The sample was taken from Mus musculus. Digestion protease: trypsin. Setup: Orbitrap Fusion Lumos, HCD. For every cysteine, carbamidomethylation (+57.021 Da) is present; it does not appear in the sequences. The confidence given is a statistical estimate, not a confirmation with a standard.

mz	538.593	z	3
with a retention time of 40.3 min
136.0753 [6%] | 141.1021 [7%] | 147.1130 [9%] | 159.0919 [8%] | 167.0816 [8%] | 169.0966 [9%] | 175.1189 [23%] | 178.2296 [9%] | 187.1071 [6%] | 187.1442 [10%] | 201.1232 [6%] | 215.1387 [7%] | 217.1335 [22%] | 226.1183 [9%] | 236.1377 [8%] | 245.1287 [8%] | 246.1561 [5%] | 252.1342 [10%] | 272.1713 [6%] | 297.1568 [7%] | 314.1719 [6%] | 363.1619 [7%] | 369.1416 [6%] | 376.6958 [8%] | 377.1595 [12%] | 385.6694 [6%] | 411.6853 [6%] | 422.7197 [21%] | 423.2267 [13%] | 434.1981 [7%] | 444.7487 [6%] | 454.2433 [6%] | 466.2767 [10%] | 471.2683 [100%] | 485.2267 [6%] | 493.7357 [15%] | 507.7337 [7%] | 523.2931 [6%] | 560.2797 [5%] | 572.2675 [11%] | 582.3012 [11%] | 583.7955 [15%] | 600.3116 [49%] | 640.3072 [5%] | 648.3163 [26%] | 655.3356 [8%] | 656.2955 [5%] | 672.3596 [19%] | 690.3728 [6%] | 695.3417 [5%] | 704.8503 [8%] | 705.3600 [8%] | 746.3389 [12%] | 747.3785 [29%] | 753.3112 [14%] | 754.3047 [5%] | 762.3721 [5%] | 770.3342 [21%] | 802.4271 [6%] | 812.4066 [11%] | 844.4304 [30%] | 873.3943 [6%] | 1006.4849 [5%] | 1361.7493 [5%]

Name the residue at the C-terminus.
Arginine, R.

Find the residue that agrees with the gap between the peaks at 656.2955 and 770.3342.
Difference 114.0387, in line with asparagine (N) (residue mass 114.0429).

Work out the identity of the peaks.
175.1189	y1
246.1561	y2
471.2683	y4
236.1377	y4²⁺
600.3116	y5
747.3785	y6
844.4304	y7
422.7197	y7²⁺
656.2955	b5
770.3342	b6
385.6694	b6²⁺
434.1981	b7²⁺
507.7337	b8²⁺
454.2433	y4-NH3
582.3012	y5-H2O
672.3596	b6-H3PO4
753.3112	b6-NH3
377.1595	b6-NH3²⁺
217.1335	int(PF-CO)
226.1183	int(PQ)
245.1287	int(PF)
297.1568	int(PQA)

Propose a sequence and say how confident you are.
KRS(ph)FGNPFEPQAR, 0.99